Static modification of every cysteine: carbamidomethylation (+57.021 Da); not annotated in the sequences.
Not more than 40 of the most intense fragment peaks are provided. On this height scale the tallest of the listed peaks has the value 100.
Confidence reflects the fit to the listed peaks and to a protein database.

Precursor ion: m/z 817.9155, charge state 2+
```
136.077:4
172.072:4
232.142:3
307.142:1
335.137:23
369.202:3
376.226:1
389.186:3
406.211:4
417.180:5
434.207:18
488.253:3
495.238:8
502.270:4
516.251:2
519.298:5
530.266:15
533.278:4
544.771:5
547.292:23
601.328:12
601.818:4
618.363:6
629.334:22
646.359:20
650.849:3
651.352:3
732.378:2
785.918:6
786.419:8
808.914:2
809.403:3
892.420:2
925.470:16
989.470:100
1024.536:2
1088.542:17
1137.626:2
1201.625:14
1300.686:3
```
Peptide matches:
* GNYVLVPTM(+15.99)FQHGR: confident
Calculated mass: 1633.8035 Da; Error: +7.9 ppm; Share of listed intensity explained: 92%; Cleavages seen: 8 of 13
Identified fragments:
ion	m/z
y2	232.142
y3	369.202
y7	892.420
y8	989.470
y8^2	495.238
y9	1088.542
y9^2	544.771
y10	1201.625
y11	1300.686
y11^2	650.849
y12^2	732.378
b2	172.072
b3	335.137
b4	434.207
b5	547.292
b6	646.359
y8-64	925.470
y9-64	1024.536
y10-64	1137.626
b4-17	417.180
b5-17	530.266
b6-17	629.334
a3	307.142
a4	406.211
a5	519.298
a6	618.363
precursor-64^2	785.918
precursor-18^2	808.914
precursor-17^2	809.403
internal YVL	376.226
imm. Y	136.077
y11^2 isotope	651.352
precursor-64^2 isotope	786.419

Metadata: Species: Homo sapiens. Proteins were proteolysed with trypsin. The experiment used HCD for fragmentation.